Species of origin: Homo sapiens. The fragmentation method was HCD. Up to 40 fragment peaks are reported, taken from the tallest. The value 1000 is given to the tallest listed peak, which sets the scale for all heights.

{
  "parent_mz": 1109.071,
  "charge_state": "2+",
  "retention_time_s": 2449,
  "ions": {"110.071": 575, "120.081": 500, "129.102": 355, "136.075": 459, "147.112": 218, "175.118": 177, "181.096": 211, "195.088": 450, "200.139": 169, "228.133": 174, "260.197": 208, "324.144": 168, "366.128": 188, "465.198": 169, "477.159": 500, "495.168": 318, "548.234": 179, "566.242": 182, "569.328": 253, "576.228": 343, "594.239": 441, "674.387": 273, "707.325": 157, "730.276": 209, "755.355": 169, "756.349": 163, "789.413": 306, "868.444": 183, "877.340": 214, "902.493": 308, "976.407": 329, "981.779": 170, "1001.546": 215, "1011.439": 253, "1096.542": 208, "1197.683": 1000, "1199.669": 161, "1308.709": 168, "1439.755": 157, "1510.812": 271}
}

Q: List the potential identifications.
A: ESYDVIANQPVVIDNGSGVIK
Assignment confidence: 99%

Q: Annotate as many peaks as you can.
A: y12 (1197.683); b4-H2O (477.159); imm(Y) (136.075); b5 (594.239); y1-H2O (129.102); b5-H2O (576.228); b4 (495.168); y9 (902.493); y8 (789.413); y7 (674.387); y15 (1510.812); y1 (147.112); y10 (1001.546); y2 (260.197); SYD internal (366.128); a5 (566.242); SYDV internal (465.198); y13-NH3 (1308.709); b6 (707.325)

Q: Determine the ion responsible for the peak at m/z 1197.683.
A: The peak at m/z 1197.683 comes from y12, that is, the last 12 residues (PVVIDNGSGVIK), charge 1+.